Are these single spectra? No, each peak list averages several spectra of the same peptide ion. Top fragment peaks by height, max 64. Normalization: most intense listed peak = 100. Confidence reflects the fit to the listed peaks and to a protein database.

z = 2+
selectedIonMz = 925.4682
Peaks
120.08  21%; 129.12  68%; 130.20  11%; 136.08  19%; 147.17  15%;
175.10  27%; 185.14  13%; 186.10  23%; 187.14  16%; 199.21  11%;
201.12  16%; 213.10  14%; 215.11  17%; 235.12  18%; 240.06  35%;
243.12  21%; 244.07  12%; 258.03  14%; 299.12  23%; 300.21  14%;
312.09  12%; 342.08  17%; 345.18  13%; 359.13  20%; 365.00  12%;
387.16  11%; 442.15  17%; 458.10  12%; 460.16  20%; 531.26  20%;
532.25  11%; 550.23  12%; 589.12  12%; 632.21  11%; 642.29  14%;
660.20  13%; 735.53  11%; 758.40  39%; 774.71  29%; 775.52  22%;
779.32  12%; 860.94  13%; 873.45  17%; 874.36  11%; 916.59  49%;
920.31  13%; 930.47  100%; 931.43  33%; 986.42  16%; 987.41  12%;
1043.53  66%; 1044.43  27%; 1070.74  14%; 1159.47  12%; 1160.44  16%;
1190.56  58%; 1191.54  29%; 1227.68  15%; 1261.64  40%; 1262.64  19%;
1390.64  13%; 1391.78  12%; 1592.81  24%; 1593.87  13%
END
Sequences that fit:
* EKSDEAFLGDNIATAIR (99%)
Modifications: none
Molecular formula: C79H128N22O29
Theoretical neutral mass: 1848.9218 Da
Backbone bonds with an ion: 12 of 16
Order not shown by the fragments: D4-E5, N11-I12, A13-T14, A15-I16
Fragment matches: 120.08 (F immonium), 175.10 (y1), 240.06 (b2-H2O), 258.03 (b2), 342.08 (y3-NH3), 345.18 (b3), 359.13 (y3), 442.15 (b4-H2O), 460.16 (b4 or y4), 531.26 (y5), 589.12 (b5), 632.21 (a6), 642.29 (b6-H2O), 660.20 (b6), 758.40 (y7), 779.32 (a7), 860.94 (y16^2), 873.45 (y8), 874.36 (y8 iso1), 916.59 (precursor-H2O^2), 920.31 (b8), 930.47 (y9), 931.43 (y9 iso1), 1043.53 (y10), 1044.43 (y10 iso1), 1190.56 (y11), 1191.54 (y11 iso1), 1261.64 (y12), 1262.64 (y12 iso1), 1390.64 (y13 or b13), 1592.81 (y15), 1593.87 (y15 iso1)

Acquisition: The biological material was derived from Zea mays. The fragments were produced by HCD. The fragment scans are low resolution (about ±0.5 m/z).